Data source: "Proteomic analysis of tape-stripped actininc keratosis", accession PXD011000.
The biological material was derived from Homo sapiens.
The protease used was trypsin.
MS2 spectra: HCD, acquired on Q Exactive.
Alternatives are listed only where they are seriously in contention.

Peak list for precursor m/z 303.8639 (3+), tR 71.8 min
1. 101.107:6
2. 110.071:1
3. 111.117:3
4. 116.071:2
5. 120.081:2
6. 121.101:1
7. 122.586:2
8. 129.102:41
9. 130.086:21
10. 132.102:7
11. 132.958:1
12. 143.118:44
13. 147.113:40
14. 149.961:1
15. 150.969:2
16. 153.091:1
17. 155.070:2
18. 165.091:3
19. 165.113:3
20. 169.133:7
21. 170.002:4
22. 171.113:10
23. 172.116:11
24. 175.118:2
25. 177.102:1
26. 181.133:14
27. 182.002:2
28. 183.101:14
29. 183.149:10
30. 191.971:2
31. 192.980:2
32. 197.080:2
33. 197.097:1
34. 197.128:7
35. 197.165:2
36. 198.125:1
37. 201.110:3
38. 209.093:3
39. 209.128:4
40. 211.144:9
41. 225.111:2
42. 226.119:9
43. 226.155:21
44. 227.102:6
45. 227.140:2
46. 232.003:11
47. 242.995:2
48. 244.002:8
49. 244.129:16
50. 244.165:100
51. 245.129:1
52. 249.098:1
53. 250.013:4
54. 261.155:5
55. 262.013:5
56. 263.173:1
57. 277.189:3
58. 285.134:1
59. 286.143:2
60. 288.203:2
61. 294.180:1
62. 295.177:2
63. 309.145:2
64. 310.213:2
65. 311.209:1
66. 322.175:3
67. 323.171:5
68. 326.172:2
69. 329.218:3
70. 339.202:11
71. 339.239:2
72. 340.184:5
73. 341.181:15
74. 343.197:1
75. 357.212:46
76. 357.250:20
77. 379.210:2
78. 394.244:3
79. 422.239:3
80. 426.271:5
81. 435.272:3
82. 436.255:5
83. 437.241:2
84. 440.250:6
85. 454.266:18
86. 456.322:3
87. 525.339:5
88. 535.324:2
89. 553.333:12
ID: KDIPVLPK
Match confidence: very high, 99%
Theoretical neutral mass: 908.5695 Da
Mass error: +0.4 ppm
Intensity explained: 64%
Protein: Mucin-like protein 1 (MUCL1, Q96DR8)
Location: 71-78
Order not fixed by the main ion series: K1-D2
Explained peaks: 244.165 = y2; 357.212 = b3; 129.102 = y1-H2O; 147.113 = y1; 130.086 = y1-NH3; 226.155 = y2-H2O; 357.250 = y3; 454.266 = b4; 244.129 = b2; 553.333 = b5; 339.202 = b3-H2O; 183.149 = int. IP-CO; 226.119 = b2-H2O; 211.144 = int. IP; 169.133 = int. PV-CO; 197.128 = int. PV; 227.102 = b2-NH3; 101.107 = a1; 525.339 = a5; 340.184 = b3-NH3; 436.255 = b4-H2O; 426.271 = a4; 456.322 = y4; 329.218 = a3; 277.189 = y5++; 339.239 = y3-H2O; 437.241 = b4-NH3; 326.172 = int. DIP; 227.140 = y2-NH3; 310.213 = int. IPV; 535.324 = b5-H2O; 122.586 = y2++